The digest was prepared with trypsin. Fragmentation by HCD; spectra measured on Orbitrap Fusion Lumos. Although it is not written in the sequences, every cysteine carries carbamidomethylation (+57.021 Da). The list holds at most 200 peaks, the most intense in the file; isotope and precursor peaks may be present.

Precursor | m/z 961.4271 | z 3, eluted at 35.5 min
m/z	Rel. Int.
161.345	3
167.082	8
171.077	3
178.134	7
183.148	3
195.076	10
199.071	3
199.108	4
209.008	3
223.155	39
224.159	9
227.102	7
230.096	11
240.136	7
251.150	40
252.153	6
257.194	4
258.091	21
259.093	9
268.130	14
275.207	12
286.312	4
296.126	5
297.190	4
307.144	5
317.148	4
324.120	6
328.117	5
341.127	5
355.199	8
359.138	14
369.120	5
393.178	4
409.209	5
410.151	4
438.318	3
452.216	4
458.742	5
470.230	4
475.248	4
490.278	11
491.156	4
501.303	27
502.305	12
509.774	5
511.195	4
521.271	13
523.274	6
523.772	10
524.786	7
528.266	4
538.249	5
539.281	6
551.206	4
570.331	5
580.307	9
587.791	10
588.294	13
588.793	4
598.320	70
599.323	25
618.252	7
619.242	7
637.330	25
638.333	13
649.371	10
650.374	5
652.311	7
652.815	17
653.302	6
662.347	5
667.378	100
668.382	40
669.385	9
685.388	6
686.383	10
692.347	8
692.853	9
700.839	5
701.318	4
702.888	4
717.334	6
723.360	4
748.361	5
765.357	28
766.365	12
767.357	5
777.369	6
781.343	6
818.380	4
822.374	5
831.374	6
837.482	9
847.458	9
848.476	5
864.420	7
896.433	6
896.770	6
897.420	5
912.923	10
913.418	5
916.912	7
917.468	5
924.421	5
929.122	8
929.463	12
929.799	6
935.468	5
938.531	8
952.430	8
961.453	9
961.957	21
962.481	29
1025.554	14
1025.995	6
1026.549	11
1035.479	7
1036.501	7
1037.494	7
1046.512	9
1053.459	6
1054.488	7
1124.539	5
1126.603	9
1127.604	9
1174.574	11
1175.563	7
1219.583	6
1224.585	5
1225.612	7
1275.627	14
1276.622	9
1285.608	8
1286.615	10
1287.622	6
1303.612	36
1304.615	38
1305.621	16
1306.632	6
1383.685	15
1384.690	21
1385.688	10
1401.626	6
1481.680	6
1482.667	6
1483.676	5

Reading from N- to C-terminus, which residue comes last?
K, that is, lysine.

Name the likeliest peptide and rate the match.
1. HIKEEPLS[+79.9663]EEEPCTSTAVPS[+79.9663]PEKK (prob. 99%)

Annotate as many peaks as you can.
275.207 is y2 +KK, 501.303 is y4 +PE, 765.357 is y6 +PS[+79.9663], 864.420 is y7 +V, 935.468 is y8 +A, 1036.501 is y9 +T, 1224.585 is y11 +TS, 1481.680 is y13 +PC, 251.150 is b2 +HI, 637.330 is b5 +KEE, 847.458 is b7 +PL, 257.194 is y2-H2O, 570.331 is y5-H3PO4, 667.378 is y6-H3PO4, 837.482 is y8-H3PO4, 938.531 is y9-H3PO4, 1025.554 is y10-H3PO4, 1126.603 is y11-H3PO4, 1383.685 is y13-H3PO4, 692.347 is y13-H3PO4^2, 490.278 is b4-H2O, 458.742 is b8-H3PO4^2, 523.274 is b9-H3PO4^2, 1174.574 is b10-H3PO4, 587.791 is b10-H3PO4^2, 1303.612 is b11-H3PO4, 652.311 is b11-H3PO4^2, 700.839 is b12-H3PO4^2, 831.374 is b14-H3PO4^2, 223.155 is a2, 199.108 is internal EP-CO, 227.102 is internal EP, 230.096 is internal PC-CO, 258.091 is internal PC, 259.093 is internal EE, 341.127 is internal PCT-H2O, 355.199 is internal PEK, 359.138 is internal PCT, 491.156 is internal PS[+79.9663]PE, 618.252 is internal PCTSTA, 224.159 is a2 M+1, 252.153 is b2 M+1, 502.305 is y4 M+1, 588.294 is b10-H3PO4^2 M+1, 588.793 is b10-H3PO4^2 M+2, 638.333 is b5 M+1, 668.382 is y6-H3PO4 M+1, 669.385 is y6-H3PO4 M+2, 692.853 is y13-H3PO4^2 M+1, 766.365 is y6 M+1, 1026.549 is y10-H3PO4 M+1, 1127.604 is y11-H3PO4 M+1, 1304.615 is b11-H3PO4 M+1, 1305.621 is b11-H3PO4 M+2, 1306.632 is b11-H3PO4 M+3, 1384.690 is y13-H3PO4 M+1, 1385.688 is y13-H3PO4 M+2

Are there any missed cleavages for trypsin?
The number of missed sites is 2: after K3 and K23.